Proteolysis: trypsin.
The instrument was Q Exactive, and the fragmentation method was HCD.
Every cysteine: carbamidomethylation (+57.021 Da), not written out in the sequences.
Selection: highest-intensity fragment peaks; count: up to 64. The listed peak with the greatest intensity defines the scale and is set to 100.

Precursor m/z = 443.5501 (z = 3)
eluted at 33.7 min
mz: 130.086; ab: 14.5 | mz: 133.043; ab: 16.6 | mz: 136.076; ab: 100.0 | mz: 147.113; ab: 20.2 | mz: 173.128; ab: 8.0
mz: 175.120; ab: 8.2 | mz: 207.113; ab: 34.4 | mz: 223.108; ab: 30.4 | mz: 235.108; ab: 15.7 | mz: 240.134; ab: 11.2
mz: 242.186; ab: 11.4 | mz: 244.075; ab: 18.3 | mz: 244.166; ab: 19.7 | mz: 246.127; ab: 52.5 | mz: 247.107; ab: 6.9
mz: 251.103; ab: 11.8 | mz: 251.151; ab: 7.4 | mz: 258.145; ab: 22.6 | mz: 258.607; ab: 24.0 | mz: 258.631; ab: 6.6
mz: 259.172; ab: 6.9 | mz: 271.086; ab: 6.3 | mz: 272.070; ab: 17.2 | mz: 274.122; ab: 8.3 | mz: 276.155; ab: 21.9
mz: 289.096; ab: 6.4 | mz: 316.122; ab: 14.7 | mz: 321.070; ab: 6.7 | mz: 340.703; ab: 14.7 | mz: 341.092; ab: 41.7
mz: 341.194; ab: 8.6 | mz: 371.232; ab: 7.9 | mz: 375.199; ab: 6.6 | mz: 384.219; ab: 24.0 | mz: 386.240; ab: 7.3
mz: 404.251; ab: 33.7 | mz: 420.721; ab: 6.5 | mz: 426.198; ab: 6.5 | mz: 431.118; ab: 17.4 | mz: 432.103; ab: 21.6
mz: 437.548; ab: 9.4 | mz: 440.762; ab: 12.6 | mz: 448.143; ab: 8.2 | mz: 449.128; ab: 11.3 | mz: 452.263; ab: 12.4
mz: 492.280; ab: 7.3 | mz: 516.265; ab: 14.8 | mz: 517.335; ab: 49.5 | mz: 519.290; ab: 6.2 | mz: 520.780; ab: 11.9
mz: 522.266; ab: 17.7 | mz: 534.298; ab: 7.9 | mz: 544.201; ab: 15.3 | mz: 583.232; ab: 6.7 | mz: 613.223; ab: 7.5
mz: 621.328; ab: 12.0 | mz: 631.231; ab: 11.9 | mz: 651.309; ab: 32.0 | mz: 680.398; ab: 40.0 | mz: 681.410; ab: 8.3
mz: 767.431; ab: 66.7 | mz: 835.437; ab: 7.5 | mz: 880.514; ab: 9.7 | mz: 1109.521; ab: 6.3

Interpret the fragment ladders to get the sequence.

Precursor record: m/z 443.5501 | charge 3+ | neutral mass 1327.628 Da.

y ladder, read from the C-terminal end, beginning with water plus a proton (19.018):
y1 147.113: +128.095 = K
y2 276.155: +129.042 = E
y3 404.251: +128.096 = K
y4 517.335: +113.084 = L/I
y5 680.398: +163.063 = Y
y6 767.431: +87.033 = S
y7 880.514: +113.083 = L/I
The last y ion falls 448.12 short of MH+, which corresponds to a gap, left open

b ladder, starting at 1.007 for a proton, read from the N-terminus:
b2 289.096: +288.089 = a gap that fits C(+57.02) + Q (order open)
b3 449.128: +160.032 = C(+57.02)

The steps fix [288.089 Da]CLSYLKEK, where a mass stands for residues that they leave open. L = Leu or Ile.

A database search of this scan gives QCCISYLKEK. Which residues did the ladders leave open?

Gap 288.089 -> QC(cam) (288.089)
Its calculated mass is 1327.626 Da, and the precursor gives 1327.628.

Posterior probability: 99%
Fragment annotation:
136.08 → immonium Y
767.43 → y6
246.13 → int. CI-28
517.34 → y4
680.40 → y5
404.25 → y3
223.11 → int. SY-28
384.22 → y6^2
258.15 → y2-18
276.16 → y2
432.10 → b3-17
147.11 → y1
431.12 → b3-18
272.07 → b2-17
133.04 → immonium C(cam)
544.20 → b4-18
340.70 → y5^2
130.09 → y1-17
440.76 → y7^2
520.78 → y8^2
631.23 → b5-18
251.10 → int. SY
242.19 → int. LK
449.13 → b3
880.51 → y7
437.55 → parent-18^3
274.12 → int. CI
371.23 → int. LKE
386.24 → y3-18
492.28 → int. SYLK
259.17 → y4^2
321.07 → int. CC
289.10 → b2
271.09 → b2-18